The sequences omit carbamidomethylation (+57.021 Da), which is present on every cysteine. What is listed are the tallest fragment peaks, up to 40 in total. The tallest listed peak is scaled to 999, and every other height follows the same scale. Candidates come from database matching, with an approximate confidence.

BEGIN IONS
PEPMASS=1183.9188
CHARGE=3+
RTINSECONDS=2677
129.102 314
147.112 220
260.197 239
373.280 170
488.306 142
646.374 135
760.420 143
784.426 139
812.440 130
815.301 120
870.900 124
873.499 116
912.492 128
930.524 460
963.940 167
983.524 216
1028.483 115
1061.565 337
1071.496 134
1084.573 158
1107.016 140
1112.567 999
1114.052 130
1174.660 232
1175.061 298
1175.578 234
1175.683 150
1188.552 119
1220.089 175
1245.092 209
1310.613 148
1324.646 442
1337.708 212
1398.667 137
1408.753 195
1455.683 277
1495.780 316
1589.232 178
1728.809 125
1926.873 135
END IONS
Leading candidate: LKQREEQAEPDGTEEADKSAYLMGLNSADLLK
Confidence: 99%
Elemental formula: C150H245N41O56S; Theoretical neutral mass: 3548.7305 Da; Error: +1.2 ppm; Intensity explained: 79%; Bonds covered: 20 of 31; From protein: Myosin-7 (MYH7, P12883); Protein positions: 366-397; Organism: Homo sapiens; Measured neutral mass: 3548.735 Da; Order not fixed by the main ion series: L1-E6, P10-D11, G12-E15, A16-D17, S27-A28
Explained peaks: 147.11 y1+ +K, 260.20 y2+ +L, 373.28 y3+ +L, 488.31 y4+ +D, 646.37 y6+ +SA, 760.42 y7+ +N, 873.50 y8+ +L, 930.52 y9+ +G, 1061.57 y10+ +M, 1174.66 y11+ +L, 1337.71 y12+ +Y, 1408.75 y13+ +A, 1495.78 y14+ +S, 812.44 y15++ +K, 784.43 b6+, 912.49 b7+ +Q, 983.52 b8+ +A, 1112.57 b9+ +E, 1324.65 b11+ +PD, 870.90 b15++, 1926.87 b17+ +AD, 963.94 b17++, 1071.50 b19++ +KS, 1107.02 b20++ +A, 1188.55 b21++ +Y, 1245.09 b22++ +L, 1310.61 b23++ +M, 1589.23 b29++, 129.10 y1-H2O+, 1084.57 a9+

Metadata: This one is from Homo sapiens. Conditions of this sample: clinical group: histologically normal; time: fetal; material: heart; extract: basic reversed-phase peptide fractionation; method: basic reversed-phase fractionation, LTQ Orbitrap Elite; fraction: 02. The digest was prepared with trypsin. Fragmentation was carried out by HCD.